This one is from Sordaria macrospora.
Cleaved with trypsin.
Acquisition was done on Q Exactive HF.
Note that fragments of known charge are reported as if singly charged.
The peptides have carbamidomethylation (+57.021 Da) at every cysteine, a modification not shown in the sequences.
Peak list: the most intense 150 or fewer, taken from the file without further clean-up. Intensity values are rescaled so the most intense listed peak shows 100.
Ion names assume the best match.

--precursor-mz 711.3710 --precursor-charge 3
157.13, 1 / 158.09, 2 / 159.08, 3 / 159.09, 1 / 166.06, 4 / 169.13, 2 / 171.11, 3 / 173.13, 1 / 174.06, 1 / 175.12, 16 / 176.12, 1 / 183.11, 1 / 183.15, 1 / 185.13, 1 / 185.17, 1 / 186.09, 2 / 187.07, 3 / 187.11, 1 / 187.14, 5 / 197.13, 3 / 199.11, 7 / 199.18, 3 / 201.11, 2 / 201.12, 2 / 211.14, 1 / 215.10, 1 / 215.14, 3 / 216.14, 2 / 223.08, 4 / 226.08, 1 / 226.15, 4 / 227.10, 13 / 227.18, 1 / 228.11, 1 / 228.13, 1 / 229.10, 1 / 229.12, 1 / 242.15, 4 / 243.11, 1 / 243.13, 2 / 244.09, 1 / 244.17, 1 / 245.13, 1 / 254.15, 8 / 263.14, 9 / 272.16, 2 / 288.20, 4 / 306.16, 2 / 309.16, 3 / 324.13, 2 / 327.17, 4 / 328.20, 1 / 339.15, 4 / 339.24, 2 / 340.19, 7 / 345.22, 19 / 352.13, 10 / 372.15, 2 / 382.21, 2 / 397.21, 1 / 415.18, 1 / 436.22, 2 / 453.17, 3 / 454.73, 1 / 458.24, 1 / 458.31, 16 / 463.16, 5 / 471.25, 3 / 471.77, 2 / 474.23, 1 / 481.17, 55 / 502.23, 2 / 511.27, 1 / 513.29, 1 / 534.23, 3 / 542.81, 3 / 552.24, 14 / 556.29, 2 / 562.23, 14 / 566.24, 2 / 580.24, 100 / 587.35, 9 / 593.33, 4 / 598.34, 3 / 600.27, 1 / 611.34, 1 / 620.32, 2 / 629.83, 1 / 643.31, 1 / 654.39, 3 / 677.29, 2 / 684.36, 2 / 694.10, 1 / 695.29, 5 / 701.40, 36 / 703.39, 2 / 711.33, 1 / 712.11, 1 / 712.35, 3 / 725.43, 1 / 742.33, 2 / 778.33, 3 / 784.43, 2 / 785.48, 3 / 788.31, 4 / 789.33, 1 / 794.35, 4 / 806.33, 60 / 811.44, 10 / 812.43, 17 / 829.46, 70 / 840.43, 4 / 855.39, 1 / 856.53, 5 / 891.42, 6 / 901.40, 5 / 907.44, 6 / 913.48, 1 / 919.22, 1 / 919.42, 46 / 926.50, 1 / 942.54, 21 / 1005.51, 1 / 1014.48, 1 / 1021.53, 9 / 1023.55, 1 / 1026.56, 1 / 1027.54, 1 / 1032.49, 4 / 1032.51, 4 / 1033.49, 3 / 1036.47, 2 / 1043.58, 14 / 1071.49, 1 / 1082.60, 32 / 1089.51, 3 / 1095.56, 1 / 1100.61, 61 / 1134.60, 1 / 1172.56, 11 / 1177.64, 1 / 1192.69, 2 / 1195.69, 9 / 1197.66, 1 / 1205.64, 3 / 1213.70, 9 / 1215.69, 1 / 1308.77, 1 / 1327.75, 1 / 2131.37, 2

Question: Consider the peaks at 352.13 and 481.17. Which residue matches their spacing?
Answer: For a gap of 129.04, the match is glutamate (E), with residue mass 129.04.

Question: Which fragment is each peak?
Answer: 175.12 is y1; 288.20 is y2; 345.22 is y3; 458.31 is y4; 587.35 is y5; 701.40 is y6; 829.46 is y7; 942.54 is y8; 471.77 is y8²⁺; 1043.58 is y9; 1100.61 is y10; 1213.70 is y11; 166.06 is b1; 223.08 is b2; 352.13 is b3; 481.17 is b4; 580.24 is b5; 677.29 is b6; 339.15 is b6²⁺; 806.33 is b7; 919.42 is b8; 1032.49 is b9; 158.09 is y1-NH3; 328.20 is y3-NH3; 684.36 is y6-NH3; 811.44 is y7-H2O; 812.43 is y7-NH3; 1026.56 is y9-NH3; 513.29 is y9-H2O²⁺; 1082.60 is y10-H2O; 1195.69 is y11-H2O; 1308.77 is y12-H2O; 463.16 is b4-H2O; 562.23 is b5-H2O; 788.31 is b7-H2O; 1172.56 is b11-H2O; 324.13 is a3; 453.17 is a4; 552.24 is a5; 778.33 is a7; 891.42 is a8; 159.08 is int(GT); 169.13 is int(VP-CO); 171.11 is int(LG); 187.07 is int(GE); 187.14 is int(TI-CO); 197.13 is int(VP); 199.11 is int(PE-CO); 199.18 is int(LL-CO); 201.12 is int(EV-CO); 215.14 is int(TI); 226.08 is int(NE-H2O); 227.10 is int(PE); 227.18 is int(LL); 229.12 is int(EV); 242.15 is int(IQ); 243.11 is int(QN); 243.13 is int(EL); 244.09 is int(NE); 254.15 is int(LGT-H2O); 272.16 is int(LGT); 340.19 is int(PEL); 372.15 is int(QNE); 611.34 is int(PELLGT); 176.12 is y1 isotope; 228.11 is int(PE) isotope; 1033.49 is b9 isotope

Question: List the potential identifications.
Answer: [+27.9949]-HGEEVPELLGTIQNELGIR
Probability correct: 0.90

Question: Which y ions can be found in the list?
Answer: y1, y2, y3, y4, y5, y6, y7, y8, y9, y10 and y11.

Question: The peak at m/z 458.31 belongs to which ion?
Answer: That's y4 at m/z 458.31, in other words the last 4 residues (LGIR), charge 1+.